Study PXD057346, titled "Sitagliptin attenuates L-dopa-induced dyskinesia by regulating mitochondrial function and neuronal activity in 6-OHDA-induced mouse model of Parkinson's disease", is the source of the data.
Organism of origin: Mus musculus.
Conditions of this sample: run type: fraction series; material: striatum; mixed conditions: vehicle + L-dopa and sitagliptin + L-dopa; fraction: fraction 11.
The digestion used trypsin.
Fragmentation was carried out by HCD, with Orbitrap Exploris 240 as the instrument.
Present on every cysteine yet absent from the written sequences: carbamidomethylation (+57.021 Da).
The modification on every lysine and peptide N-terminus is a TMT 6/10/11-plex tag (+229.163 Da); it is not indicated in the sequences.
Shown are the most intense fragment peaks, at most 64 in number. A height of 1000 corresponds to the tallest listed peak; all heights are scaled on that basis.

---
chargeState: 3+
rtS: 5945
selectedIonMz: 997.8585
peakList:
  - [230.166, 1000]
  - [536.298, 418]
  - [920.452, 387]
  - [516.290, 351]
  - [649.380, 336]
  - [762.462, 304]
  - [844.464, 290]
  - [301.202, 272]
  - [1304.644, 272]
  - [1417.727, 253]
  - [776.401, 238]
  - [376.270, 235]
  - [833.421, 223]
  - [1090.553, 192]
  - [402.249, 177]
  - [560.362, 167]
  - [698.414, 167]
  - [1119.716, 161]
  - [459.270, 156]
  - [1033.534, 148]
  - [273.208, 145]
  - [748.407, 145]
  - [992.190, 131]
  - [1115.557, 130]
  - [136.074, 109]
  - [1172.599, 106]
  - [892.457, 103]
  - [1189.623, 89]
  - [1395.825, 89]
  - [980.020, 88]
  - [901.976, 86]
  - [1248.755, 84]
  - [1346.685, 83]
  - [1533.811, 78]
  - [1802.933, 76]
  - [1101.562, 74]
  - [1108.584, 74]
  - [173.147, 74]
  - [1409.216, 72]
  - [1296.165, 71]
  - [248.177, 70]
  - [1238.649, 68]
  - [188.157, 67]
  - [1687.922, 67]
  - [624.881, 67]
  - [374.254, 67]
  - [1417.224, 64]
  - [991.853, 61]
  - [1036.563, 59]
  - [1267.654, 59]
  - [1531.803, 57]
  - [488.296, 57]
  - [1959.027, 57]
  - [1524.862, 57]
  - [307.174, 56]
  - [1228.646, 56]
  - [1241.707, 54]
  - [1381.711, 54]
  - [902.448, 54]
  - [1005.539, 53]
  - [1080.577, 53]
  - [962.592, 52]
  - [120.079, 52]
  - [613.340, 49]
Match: ATGGPYGSLGVDYEFEKLLCK (prob. 99%)
PTMs: only the fixed ones | Calculated monoisotopic mass: 2990.6032 Da | Mass error: -16.5 ppm | From protein: Heat shock 70 kDa protein 12A (Hspa12a, Q8K0U4) | Location: 341-361 | Taxon: Mus musculus | Neutral mass: 2990.554 Da
Fragment assignments: 120.079 imm(F), 136.074 imm(Y), 230.166 intact tag, 273.208 a(1), 301.202 b(1), 374.254 a(2), 376.270 y(1), 402.249 b(2), 459.270 b(3), 488.296 a(4), 516.290 b(4), 536.298 y(2), 560.362 y(5)++, 613.340 b(5), 624.881 y(6)++, 649.380 y(3), 698.414 y(7)++, 748.407 a(6), 762.462 y(4), 776.401 b(6), 833.421 b(7), 844.464 y(9)++, 892.457 a(8), 901.976 y(10)++, 902.448 b(8)-H2O, 920.452 b(8), 980.020 y(12)++, 991.853 parent-H2O+++, 992.190 parent-NH3+++, 1005.539 a(9), 1033.534 b(9), 1036.563 y(13)++, 1090.553 b(10), 1108.584 y(15)++, 1115.557 b(17)++, 1119.716 y(5), 1189.623 b(11), 1228.646 b(19)++, 1238.649 y(17)++, 1248.755 y(6), 1304.644 b(12), 1395.825 y(7), 1524.862 y(8), 1687.922 y(9), 1802.933 y(10), 1959.027 y(12)